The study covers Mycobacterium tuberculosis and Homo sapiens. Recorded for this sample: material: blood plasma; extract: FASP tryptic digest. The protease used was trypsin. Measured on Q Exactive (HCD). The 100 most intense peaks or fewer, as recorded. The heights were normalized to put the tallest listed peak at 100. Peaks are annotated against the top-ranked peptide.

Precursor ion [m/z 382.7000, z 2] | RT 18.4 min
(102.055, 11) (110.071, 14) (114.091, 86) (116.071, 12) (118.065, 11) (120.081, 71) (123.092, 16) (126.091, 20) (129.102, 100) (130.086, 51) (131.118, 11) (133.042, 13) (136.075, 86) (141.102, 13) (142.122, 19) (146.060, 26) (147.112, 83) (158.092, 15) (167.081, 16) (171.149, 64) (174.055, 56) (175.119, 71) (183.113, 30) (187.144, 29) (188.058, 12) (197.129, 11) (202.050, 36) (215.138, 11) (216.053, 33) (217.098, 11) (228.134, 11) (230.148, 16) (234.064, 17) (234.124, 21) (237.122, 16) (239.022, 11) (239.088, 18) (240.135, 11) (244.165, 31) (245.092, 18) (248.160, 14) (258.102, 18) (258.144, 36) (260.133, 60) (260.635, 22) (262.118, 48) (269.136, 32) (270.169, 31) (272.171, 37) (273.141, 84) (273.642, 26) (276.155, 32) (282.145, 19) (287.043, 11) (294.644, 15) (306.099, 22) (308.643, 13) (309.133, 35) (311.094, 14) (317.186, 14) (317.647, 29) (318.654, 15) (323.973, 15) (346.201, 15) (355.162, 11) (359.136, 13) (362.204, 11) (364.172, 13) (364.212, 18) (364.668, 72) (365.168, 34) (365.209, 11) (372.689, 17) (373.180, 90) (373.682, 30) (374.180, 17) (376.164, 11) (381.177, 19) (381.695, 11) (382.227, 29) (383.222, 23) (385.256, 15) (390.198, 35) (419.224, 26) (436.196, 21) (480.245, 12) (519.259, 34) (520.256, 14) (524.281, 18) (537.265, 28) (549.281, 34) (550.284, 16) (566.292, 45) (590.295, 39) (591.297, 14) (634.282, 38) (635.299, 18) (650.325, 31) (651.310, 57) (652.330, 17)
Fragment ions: no ion series assigned
Peptide: unknown